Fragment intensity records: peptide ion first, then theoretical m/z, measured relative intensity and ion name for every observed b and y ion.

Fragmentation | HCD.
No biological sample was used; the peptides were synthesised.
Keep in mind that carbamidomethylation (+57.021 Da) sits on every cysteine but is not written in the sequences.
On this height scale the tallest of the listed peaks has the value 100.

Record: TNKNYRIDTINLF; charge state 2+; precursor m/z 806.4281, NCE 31
166.0863 (16%) y1,
216.0979 (20%) b2,
279.1703 (33%) y2,
344.1928 (6%) b3,
389.2037 (2%) b6^2,
393.2133 (6%) y3,
458.2358 (10%) b4,
503.2592 (13%) b8^2,
553.7831 (31%) b9^2,
610.3251 (25%) b10^2,
621.2991 (3%) b5,
667.3466 (100%) b11^2,
723.8886 (25%) b12^2,
777.4002 (10%) b6,
890.4843 (6%) b7,
1005.5112 (28%) b8,
1106.5588 (18%) b9,
1154.6205 (10%) y9,
1219.6429 (30%) b10,
1268.6633 (17%) y10,
1333.6859 (39%) b11,
1396.7583 (4%) y11,
1446.7699 (3%) b12

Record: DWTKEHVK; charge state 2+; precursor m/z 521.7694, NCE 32
147.1128 (57%) y1,
246.1812 (13%) y2,
302.1135 (33%) b2,
371.2163 (19%) y6^2,
399.1825 (15%) b6^2,
464.2560 (67%) y7^2,
512.2827 (24%) y4,
640.3777 (34%) y5,
741.4254 (100%) y6,
797.3577 (25%) b6

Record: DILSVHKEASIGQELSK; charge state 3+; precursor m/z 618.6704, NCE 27
147.1128 (5%) y1,
229.1183 (38%) b2,
234.1448 (7%) y2,
342.2024 (7%) b3,
347.2289 (4%) y3,
387.7214 (2%) y7^2,
429.2344 (2%) b4,
461.7533 (5%) b8^2,
476.2715 (3%) y4,
497.2718 (5%) b9^2,
540.7878 (3%) b10^2,
595.3248 (5%) y11^2,
597.3299 (2%) b11^2,
604.3301 (4%) y5,
661.3515 (35%) y6,
663.8542 (25%) y12^2,
713.3884 (14%) y13^2,
754.3912 (3%) b14^2,
756.9045 (61%) y14^2,
774.4356 (9%) y7,
810.9332 (2%) b15^2,
813.4465 (100%) y15^2,
854.4492 (2%) b16^2,
861.4677 (12%) y8,
922.4993 (1%) b8,
932.5048 (7%) y9,
993.5364 (1%) b9,
1061.5474 (8%) y10,
1080.5684 (1%) b10,
1189.6423 (5%) y11

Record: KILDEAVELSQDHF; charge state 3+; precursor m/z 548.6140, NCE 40
166.0863 (95%) y1,
242.1863 (8%) b2,
303.1452 (100%) y2,
355.2704 (13%) b3,
418.1721 (38%) y3,
470.2973 (24%) b4,
546.2307 (13%) y4,
599.3399 (31%) b5,
633.2627 (75%) y5,
670.3770 (76%) b6,
746.3468 (37%) y6,
769.4454 (17%) b7,
875.3893 (23%) y7,
898.4880 (20%) b8

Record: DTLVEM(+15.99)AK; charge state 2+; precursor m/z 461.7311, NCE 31
147.1128 (4%) y1,
217.0819 (38%) b2,
218.1499 (7%) y2,
330.1660 (8%) b3,
353.6938 (5%) y6^2,
365.1853 (17%) y3,
494.2279 (58%) y4,
593.2963 (100%) y5,
706.3804 (62%) y6

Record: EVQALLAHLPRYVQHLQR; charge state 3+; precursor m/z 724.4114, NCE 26
175.1190 (5%) y1,
229.1183 (8%) b2,
357.1768 (13%) b3,
428.2140 (13%) b4,
541.2980 (10%) b5,
598.8360 (22%) y9^2,
654.3821 (3%) b6,
655.3780 (17%) y10^2,
723.9075 (100%) y11^2,
759.4260 (70%) y12^2,
815.9681 (86%) y13^2,
862.4781 (3%) b8,
872.5101 (45%) y14^2,
908.0286 (71%) y15^2,
972.0579 (55%) y16^2

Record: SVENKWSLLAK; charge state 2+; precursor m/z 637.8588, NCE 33
147.1128 (82%) y1,
187.1077 (84%) b2,
218.1499 (100%) y2,
316.1503 (17%) b3,
331.2340 (35%) y3,
416.2034 (4%) b7^2,
423.2658 (8%) y7^2,
430.1932 (9%) b4,
444.3181 (19%) y4,
472.7455 (4%) b8^2,
480.2873 (20%) y8^2,
531.3501 (56%) y5,
544.8086 (21%) y9^2,
558.2882 (18%) b5,
594.3428 (15%) y10^2,
717.4294 (90%) y6,
744.3675 (17%) b6,
831.3995 (24%) b7,
845.5244 (31%) y7,
944.4836 (29%) b8,
959.5673 (46%) y8,
1057.5676 (10%) b9,
1088.6099 (67%) y9